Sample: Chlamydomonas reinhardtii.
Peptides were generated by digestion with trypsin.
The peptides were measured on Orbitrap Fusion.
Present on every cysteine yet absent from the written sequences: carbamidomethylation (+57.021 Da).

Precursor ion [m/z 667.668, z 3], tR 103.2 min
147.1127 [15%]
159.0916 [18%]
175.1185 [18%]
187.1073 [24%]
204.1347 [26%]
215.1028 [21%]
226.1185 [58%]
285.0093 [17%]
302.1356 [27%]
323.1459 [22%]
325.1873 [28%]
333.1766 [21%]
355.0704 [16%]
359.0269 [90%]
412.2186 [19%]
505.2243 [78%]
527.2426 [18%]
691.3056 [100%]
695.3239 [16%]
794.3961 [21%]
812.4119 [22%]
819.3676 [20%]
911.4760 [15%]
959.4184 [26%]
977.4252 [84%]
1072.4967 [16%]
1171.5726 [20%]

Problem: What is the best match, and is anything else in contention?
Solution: VDSPQVSVVLGTQWGDEGK
How sure: 99%

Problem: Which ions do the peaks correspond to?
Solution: 147.1127 -> y(1)+, 159.0916 -> immonium W, 187.1073 -> a(2)+, 204.1347 -> y(2)+, 215.1028 -> b(2)+, 226.1185 -> int(PQ), 302.1356 -> b(3)+, 325.1873 -> int(PQV), 333.1766 -> y(3)+, 412.2186 -> int(SPQV), 505.2243 -> y(5)+, 527.2426 -> b(5)+, 691.3056 -> y(6)+, 695.3239 -> b(7)-H2O+, 794.3961 -> b(8)-H2O+, 812.4119 -> b(8)+, 819.3676 -> y(7)+, 911.4760 -> b(9)+, 959.4184 -> y(9)-H2O+, 977.4252 -> y(9)+, 1072.4967 -> y(10)-H2O+, 1171.5726 -> y(11)-H2O+